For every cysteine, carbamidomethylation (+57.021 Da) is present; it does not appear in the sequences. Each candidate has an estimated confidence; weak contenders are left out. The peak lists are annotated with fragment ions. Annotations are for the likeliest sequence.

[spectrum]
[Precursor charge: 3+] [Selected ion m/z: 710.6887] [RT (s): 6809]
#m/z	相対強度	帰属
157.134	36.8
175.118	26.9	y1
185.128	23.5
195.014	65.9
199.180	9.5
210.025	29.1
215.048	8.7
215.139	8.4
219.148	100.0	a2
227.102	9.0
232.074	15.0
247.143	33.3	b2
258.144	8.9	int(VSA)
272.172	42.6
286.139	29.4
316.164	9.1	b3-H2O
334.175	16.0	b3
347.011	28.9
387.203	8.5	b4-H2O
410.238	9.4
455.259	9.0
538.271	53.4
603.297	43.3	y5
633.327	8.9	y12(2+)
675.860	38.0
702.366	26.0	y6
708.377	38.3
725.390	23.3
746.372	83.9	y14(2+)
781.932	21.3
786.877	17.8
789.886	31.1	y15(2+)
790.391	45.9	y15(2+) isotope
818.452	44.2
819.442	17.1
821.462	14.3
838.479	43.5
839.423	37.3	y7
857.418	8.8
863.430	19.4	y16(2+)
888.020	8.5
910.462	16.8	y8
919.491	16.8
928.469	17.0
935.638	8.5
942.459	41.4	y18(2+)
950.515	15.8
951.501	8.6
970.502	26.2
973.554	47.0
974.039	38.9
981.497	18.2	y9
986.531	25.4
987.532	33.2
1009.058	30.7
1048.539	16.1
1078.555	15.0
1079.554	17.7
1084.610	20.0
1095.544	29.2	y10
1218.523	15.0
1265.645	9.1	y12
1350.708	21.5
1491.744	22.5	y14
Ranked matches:
  FVSAFSPEGINAAHVGAWNR, firm, 99%
Elemental formula: C97H140N28O27
Monoisotopic mass: 2129.0443 Da
Bonds covered: 13 of 19
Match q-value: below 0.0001
Protein match: Gp7 (DT376_03335, A0A367MFW0)
Position in protein: 73-92
Species: Pseudomonas aeruginosa
Order not shown by the fragments: F1-V2, P7-E8, G9-I10, G16-N19
Likely also present: GLMAKPDGSIIETPITANFR, charge 3, m/z 711.05; its peaks: y7 818.45, b9 857.42, y8 919.49, b10 970.50, y9 1048.54

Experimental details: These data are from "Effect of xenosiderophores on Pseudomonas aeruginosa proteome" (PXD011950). The material is from Pseudomonas aeruginosa PAO1. The study asks how Pseudomonas aeruginosa changes its proteome when it senses siderophores made by other microbes (xenosiderophores). PAO1 was grown under iron starvation with or without different xenosiderophores, and cell lysates were analysed by shotgun proteomics in biological triplicates. Sample details: strain: PAO1; material: cell lysate; medium: iron-starvation medium. For digestion, trypsin was used. These spectra were measured on Q Exactive.